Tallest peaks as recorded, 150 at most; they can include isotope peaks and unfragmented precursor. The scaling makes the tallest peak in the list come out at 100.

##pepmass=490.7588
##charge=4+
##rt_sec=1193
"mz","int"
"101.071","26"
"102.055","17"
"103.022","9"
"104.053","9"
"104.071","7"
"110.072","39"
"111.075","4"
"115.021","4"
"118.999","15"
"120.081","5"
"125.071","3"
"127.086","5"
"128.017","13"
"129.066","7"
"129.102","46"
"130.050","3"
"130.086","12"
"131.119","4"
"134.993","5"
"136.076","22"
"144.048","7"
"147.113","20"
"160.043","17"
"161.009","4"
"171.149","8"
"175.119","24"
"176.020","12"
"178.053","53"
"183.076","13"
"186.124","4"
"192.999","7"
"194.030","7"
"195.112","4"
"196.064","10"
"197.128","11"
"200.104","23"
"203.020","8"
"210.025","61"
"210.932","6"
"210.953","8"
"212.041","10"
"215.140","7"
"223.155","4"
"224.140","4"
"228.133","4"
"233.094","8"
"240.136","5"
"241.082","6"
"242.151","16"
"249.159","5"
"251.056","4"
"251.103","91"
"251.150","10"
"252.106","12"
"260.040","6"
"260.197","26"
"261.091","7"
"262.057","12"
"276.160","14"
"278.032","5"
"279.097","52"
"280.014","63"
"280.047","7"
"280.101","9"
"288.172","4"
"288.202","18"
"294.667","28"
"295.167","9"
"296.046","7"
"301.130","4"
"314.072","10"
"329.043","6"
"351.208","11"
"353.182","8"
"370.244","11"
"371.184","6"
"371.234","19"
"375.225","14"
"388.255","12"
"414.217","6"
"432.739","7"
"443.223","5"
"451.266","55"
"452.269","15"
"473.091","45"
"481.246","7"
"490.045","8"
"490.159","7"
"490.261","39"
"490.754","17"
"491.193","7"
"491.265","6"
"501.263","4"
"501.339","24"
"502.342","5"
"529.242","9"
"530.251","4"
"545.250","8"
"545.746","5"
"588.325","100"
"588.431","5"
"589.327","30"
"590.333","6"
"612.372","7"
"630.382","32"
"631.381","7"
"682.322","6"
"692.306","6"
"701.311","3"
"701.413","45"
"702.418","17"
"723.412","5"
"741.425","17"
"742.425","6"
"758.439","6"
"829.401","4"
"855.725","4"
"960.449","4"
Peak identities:
129.102 → y1-H2O+
630.382 → y5+
260.197 → y2+
101.071 → imm Q
501.339 → y4+
200.104 → b2+
147.113 → y1+
371.234 → y3-NH3+
490.754 → prec++++
102.055 → imm E
183.076 → b2-NH3+
130.086 → y1-NH3+
388.255 → y3+
370.244 → y3-H2O+
104.053 → imm M
545.250 → b9++
612.372 → y5-H2O+
631.381 → y5+ iso1
758.439 → y6+
443.223 → b4+
502.342 → y4+ iso1
545.746 → b9++ iso1
960.449 → b8+
829.401 → b7+
701.311 → b6+
Peptide: AQKDEEKMEIQEIQLK
Reliability: 99%
Modified residues: none; Elemental formula: C83H142N22O30S; Calculated monoisotopic mass: 1958.9983 Da; Mass error: +4.0 ppm; Share of listed intensity explained: 21%; Backbone bonds with an ion: 12 of 15; Protein: Tropomyosin alpha-1 chain (Tpm1, P58771); Taxon: Mus musculus; Precursor neutral mass: 1959.006 Da; Residues the ladder does not order: A1-Q2, K3-D4

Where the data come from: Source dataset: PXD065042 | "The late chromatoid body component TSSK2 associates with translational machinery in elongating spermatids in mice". Taxon: Mus musculus. Conditions of this sample: strain: C57BL/6; material: testis lysate; treatment: anti-TSSK2 immunoprecipitation; extract: co-immunoprecipitation on Protein G beads. Protease: trypsin. The peptide ions were fragmented by HCD; the mass spectrometer was Q Exactive HF.